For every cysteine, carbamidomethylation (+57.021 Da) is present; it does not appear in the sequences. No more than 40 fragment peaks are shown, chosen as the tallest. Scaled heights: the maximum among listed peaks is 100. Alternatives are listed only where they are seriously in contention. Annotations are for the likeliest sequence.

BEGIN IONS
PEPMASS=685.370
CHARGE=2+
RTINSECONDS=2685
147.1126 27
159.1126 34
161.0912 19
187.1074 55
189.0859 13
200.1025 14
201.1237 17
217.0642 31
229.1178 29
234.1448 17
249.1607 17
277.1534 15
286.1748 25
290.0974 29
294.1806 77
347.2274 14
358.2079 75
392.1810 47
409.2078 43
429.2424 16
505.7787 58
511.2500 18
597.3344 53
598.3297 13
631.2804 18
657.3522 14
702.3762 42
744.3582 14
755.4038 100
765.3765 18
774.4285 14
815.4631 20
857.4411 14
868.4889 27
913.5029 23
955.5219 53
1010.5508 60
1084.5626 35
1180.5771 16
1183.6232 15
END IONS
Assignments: {"y1+": 147.1126, "y3+": 358.2079, "y4+": 429.2424, "y6+": 597.3344, "y8+": 755.4038, "y9+": 868.4889, "y10+": 955.5219, "y11+": 1084.5626, "y12+": 1183.6232, "b2+": 187.1074, "b3+": 286.1748, "a2+": 159.1126, "int(SI)": 201.1237, "int(VE)": 229.1178}
Candidate sequences:
1) SVVESIASPAAPNK | very strong
Mods: none
Formula: C59H100N16O21
Theoretical neutral mass: 1368.7249 Da
Matched intensity: 45%
Backbone bonds with an ion: 9 of 13
From protein: Serine/threonine-protein kinase PAK 3 (PAK3, A0A3Q1LSY0)

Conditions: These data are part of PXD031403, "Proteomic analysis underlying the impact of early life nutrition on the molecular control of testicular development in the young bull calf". The analysed material came from Bos taurus. Conditions of this sample: material: testes parenchyma. Peptides were produced with trypsin as the protease. Instrument: Q Exactive, HCD.